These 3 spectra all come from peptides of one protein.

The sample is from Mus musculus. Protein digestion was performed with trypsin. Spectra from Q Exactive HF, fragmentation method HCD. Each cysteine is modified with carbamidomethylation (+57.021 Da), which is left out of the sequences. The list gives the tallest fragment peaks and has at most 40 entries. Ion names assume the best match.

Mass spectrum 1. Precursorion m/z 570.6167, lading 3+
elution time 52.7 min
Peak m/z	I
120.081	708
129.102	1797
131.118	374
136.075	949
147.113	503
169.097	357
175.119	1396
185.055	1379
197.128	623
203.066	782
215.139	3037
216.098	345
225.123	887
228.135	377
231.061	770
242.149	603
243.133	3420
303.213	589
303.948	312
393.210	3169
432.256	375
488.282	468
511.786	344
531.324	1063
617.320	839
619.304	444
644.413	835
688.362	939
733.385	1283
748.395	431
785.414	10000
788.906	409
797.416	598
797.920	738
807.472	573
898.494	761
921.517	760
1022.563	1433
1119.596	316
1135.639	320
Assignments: 175.119 y1, 303.213 y2, 432.256 y3, 531.324 y4, 644.413 y5, 807.472 y6, 921.517 y7, 1022.563 y8, 511.786 y8 2+, 1135.639 y9, 231.061 b2, 788.906 y14-H2O 2+, 203.066 a2, 216.098 int GGT, 136.075 immonium Y
Peptide: DDGGTEITNYIVEKR
ID confidence: 99%

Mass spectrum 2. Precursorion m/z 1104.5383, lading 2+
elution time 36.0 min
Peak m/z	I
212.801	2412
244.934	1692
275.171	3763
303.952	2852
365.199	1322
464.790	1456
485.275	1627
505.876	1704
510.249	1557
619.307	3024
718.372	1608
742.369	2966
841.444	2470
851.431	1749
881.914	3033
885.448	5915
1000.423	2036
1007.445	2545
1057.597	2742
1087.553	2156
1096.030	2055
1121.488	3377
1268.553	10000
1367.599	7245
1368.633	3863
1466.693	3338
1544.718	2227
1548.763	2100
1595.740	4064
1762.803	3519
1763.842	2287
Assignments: 275.171 y3, 619.307 y6, 718.372 y7, 1007.445 y9, 1121.488 y10, 1268.553 y11, 1466.693 y13, 1595.740 y14, 485.275 b4, 742.369 b6, 841.444 b7, 1096.030 precursor-NH3 2+
Peptide: VKEQQEVVFNCEVNTEGAK
ID confidence: 99%

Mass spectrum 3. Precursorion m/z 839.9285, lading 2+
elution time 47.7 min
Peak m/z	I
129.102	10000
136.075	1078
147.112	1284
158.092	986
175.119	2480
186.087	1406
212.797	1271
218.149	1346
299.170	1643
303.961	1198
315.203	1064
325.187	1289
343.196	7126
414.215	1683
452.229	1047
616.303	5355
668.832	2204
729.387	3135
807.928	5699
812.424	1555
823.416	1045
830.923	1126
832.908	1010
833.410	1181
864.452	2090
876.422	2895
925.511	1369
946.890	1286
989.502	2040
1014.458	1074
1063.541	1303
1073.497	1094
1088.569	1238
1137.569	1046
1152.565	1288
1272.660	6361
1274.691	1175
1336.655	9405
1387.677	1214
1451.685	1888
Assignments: 175.119 y1, 616.303 y6, 729.387 y7, 876.422 y8, 989.502 y9, 1152.565 y10, 1336.655 y12, 668.832 y12 2+, 1451.685 y13, 343.196 b3, 1063.541 b9, 158.092 y1-NH3, 812.424 y8-CH4SO, 925.511 y9-CH4SO, 1088.569 y10-CH4SO, 1272.660 y12-CH4SO, 1387.677 y13-CH4SO, 325.187 b3-H2O, 315.203 a3, 807.928 precursor-CH4SO 2+, 830.923 precursor-H2O 2+, 136.075 immonium Y
Peptide: KVDPSYLM(ox)LPGESAR
ID confidence: 99%

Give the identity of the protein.
Titin (Ttn, A2ASS6).